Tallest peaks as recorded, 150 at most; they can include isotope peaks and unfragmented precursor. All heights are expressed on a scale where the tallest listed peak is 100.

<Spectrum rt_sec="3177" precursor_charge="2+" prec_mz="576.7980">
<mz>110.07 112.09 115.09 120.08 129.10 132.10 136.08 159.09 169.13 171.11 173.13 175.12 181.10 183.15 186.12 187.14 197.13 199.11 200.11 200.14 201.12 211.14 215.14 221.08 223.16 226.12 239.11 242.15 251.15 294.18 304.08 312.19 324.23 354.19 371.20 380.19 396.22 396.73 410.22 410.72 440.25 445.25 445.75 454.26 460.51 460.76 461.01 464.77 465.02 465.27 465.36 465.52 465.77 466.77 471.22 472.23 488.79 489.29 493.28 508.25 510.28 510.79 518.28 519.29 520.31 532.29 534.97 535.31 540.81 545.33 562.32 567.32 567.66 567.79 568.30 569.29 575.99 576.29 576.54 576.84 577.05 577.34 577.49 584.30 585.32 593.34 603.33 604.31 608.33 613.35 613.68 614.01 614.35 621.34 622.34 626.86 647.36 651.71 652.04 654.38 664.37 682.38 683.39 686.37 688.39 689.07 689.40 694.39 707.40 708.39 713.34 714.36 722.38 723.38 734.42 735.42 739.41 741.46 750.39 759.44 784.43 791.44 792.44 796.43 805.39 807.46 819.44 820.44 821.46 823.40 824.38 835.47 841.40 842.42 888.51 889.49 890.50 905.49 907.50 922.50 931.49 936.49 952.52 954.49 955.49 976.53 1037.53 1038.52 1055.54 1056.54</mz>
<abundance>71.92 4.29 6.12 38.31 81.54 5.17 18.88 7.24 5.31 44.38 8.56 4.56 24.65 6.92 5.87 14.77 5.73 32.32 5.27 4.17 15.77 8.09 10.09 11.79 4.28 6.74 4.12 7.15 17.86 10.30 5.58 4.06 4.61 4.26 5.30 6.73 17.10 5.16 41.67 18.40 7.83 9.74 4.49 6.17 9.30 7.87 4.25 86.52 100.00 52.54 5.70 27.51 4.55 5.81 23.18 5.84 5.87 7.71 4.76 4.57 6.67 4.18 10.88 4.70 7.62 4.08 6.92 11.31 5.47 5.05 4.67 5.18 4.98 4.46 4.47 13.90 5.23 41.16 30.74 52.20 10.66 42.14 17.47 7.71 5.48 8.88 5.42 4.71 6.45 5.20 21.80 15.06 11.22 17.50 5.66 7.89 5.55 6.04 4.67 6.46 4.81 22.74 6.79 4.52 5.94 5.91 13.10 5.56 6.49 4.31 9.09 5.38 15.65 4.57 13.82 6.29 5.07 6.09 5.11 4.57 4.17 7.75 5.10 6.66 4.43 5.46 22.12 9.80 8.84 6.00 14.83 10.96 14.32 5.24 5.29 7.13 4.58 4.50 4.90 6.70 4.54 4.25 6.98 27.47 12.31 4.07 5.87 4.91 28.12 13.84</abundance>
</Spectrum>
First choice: PTLQELHLSD
Estimated confidence: 99%
Not ruled out: n/a
PTMs: none | Elemental formula: C50H81N13O18 | Calculated monoisotopic mass: 1151.5823 Da | Intensity explained: 31% | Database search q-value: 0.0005 | Species: Homo sapiens | Order not shown by the fragments: none
Identified fragments: immonium H at 110.07, a2 at 171.11, b2-H2O at 181.10, b2 at 199.11, y2 at 221.08, b3-H2O at 294.18, b3 at 312.19, int ELH at 380.19, b7 2+ at 410.22, b7 2+ iso1 at 410.72, b4 at 440.25, b8 2+ at 466.77, y4 at 471.22, int ELHL at 493.28, int QELH at 508.25, b9 2+ at 510.28, b9 2+ iso1 at 510.79, parent-H2O 2+ at 567.79, b5 at 569.29, y5 at 584.30, a6 at 654.38, b6-H2O at 664.37, b6 at 682.38, b6 iso1 at 683.39, y6 at 713.34, a7 at 791.44, b7 at 819.44, b7 iso1 at 820.44, y7-H2O at 823.40, y7-NH3 at 824.38, y7 at 841.40, y8-H2O at 936.49, y8 at 954.49, y8 iso1 at 955.49, y9-H2O at 1037.53, y9-NH3 at 1038.52, y9 at 1055.54, y9 iso1 at 1056.54

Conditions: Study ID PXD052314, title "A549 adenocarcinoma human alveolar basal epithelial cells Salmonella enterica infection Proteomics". The study's record names Escherichia coli and Homo sapiens. Sample conditions: strain: A549; material: cells. The experiment did not involve protease digestion of the sample. Run on Orbitrap Exploris 480, fragmented with HCD.